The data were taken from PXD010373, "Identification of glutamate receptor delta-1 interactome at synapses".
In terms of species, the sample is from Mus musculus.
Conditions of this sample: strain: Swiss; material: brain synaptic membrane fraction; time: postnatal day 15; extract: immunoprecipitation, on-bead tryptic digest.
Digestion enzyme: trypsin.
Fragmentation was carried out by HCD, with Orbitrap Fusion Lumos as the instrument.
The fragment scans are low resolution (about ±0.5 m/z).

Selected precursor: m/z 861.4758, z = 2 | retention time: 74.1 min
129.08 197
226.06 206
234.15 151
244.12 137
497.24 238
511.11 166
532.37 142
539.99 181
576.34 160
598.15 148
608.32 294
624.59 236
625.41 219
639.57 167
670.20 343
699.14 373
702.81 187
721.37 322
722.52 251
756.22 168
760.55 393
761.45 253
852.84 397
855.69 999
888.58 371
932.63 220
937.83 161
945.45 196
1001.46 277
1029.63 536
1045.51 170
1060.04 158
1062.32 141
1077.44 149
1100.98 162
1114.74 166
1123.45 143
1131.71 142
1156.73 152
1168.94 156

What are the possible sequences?
  [Gln->pyro-Glu]-QVDGPQLLQLDGSKLK (firm)

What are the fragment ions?
129.08,y1-H2O+
532.37,y5+
608.32,b6+
670.20,y12++
699.14,y13++
721.37,b7+
760.55,y7+
852.84,parent-H2O++
888.58,y8+
945.45,b9-NH3+
1114.74,y10+